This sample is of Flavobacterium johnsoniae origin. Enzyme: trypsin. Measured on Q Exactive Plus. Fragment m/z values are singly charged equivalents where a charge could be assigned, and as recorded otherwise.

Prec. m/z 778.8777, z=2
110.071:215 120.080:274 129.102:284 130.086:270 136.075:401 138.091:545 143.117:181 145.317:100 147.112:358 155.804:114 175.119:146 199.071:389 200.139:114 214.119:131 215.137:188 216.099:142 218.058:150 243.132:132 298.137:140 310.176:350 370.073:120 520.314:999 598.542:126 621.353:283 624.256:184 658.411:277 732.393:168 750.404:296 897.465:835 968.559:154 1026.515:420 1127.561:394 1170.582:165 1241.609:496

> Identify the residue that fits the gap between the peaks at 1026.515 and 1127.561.
The spacing of 101.046 matches threonine (T), whose residue mass is 101.048.

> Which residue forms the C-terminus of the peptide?
Lysine, written K.

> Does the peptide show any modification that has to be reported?
No modifications to list.

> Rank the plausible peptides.
ESVNTEFETPLYK
Match confidence: very high

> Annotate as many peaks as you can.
{"120.080": "F immonium", "129.102": "y1-H2O", "130.086": "y1-NH3", "136.075": "Y immonium", "147.112": "y1", "199.071": "b2-H2O", "214.119": "int VN", "216.099": "int NT", "298.137": "b3-H2O", "310.176": "y2", "520.314": "y4", "621.353": "y5", "732.393": "y6-H2O", "750.404": "y6", "897.465": "y7", "1026.515": "y8", "1127.561": "y9", "1241.609": "y10"}

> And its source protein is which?
Alpha-glucosidase (SAMN05444388_102537, A0A1M5JID4), residues 82 to 94.

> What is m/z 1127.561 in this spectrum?
At m/z 1127.561: y9, corresponding to the last 9 residues (TEFETPLYK), charge 1+.